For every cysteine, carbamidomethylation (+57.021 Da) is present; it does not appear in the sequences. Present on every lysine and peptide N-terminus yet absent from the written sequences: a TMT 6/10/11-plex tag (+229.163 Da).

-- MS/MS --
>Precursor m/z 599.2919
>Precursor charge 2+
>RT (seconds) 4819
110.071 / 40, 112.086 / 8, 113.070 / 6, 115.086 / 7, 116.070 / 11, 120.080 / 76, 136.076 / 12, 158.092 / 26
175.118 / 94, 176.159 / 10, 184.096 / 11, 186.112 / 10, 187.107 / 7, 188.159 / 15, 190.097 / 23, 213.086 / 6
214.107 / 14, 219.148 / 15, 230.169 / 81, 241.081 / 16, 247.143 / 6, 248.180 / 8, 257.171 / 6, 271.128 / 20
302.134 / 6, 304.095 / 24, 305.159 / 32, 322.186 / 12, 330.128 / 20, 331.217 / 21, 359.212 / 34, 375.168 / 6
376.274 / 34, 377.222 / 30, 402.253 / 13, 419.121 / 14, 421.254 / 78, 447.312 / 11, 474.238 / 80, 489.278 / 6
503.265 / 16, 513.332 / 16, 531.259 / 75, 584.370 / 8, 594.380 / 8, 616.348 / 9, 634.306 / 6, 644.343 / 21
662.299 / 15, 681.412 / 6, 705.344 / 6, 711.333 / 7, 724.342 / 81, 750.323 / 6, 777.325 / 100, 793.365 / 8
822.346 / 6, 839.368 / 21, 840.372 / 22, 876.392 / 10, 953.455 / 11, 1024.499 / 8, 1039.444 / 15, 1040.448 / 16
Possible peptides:
- EN(+0.98)GMDVFR	99%
Modified residues: deamidation on N2
Mass error: -0.5 ppm
Intensity explained: 66%
Cleavages seen: 7 of 7
Protein match: Pyruvate carboxylase, mitochondrial (PC, P11498)
Neutral mass: 1196.569 Da
Residues the ladder does not order: none
Assigned peaks: 777.325 b(5) | 175.118 y(1) | 724.342 y(6) | 230.169 intact tag | 474.238 b(2) | 421.254 y(3) | 120.080 Imm-F | 531.259 b(3) | 359.212 b(1) | 305.159 y(2)-NH3 | 158.092 y(1)-NH3 | 304.095 internal-N(+0.98)GM | 840.372 y(7) M+1 | 839.368 y(7) | 331.217 a(1) | 503.265 a(3) | 662.299 b(4) | 219.148 internal-VF-CO | 419.121 internal-N(+0.98)GMD | 322.186 y(2) | 876.392 b(6) | 112.086 Imm-R-NH3 | 634.306 a(4) | 822.346 y(7)-NH3 | 247.143 internal-VF

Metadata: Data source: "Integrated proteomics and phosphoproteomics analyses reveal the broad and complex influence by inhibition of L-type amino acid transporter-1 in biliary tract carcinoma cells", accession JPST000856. Organism: Homo sapiens. Peptides were generated by digestion with trypsin. The instrument used was Q Exactive.